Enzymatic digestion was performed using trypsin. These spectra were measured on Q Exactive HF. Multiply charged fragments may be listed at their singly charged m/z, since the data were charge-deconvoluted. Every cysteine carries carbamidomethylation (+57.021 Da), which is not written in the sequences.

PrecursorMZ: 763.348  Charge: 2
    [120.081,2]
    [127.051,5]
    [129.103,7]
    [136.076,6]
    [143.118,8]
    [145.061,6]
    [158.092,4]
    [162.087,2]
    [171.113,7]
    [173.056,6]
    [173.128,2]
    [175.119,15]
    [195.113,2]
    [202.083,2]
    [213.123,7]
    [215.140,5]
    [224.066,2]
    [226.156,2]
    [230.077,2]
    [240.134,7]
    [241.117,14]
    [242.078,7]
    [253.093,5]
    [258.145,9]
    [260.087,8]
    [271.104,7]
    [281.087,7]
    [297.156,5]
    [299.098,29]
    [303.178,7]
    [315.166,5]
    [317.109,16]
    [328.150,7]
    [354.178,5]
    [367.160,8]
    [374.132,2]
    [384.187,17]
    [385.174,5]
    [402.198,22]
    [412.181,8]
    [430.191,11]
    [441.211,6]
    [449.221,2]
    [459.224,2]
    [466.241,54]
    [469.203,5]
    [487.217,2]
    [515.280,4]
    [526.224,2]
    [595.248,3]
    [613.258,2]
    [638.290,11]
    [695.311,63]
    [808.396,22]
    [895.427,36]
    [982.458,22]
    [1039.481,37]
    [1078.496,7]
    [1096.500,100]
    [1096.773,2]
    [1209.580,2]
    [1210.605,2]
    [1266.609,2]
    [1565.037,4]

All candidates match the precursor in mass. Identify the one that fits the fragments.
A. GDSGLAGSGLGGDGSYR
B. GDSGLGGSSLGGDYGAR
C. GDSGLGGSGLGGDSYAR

Option B.

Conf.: 99%
Ion assignments: 136.08 -> immonium Y; 143.12 -> internal-GL-CO; 145.06 -> a2; 158.09 -> y1-NH3; 171.11 -> internal-GL; 173.06 -> b2; 175.12 -> y1; 202.08 -> internal-GGS; 230.08 -> internal-GGD; 240.13 -> internal-SGL-H2O; 242.08 -> b3-H2O; 258.15 -> internal-SGL; 260.09 -> b3; 299.10 -> b4-H2O; 303.18 -> y3; 315.17 -> internal-SGLG; 317.11 -> b4; 402.20 -> a5; 412.18 -> b5-H2O; 430.19 -> b5; 459.22 -> a6; 466.24 -> y4; 469.20 -> b6-H2O; 487.22 -> b6; 526.22 -> b7-H2O; 613.26 -> b8-H2O; 638.29 -> y6; 695.31 -> y7; 808.40 -> y8; 895.43 -> y9; 982.46 -> y10; 1039.48 -> y11; 1078.50 -> y12-H2O; 1096.50 -> y12; 1209.58 -> y13; 1266.61 -> y14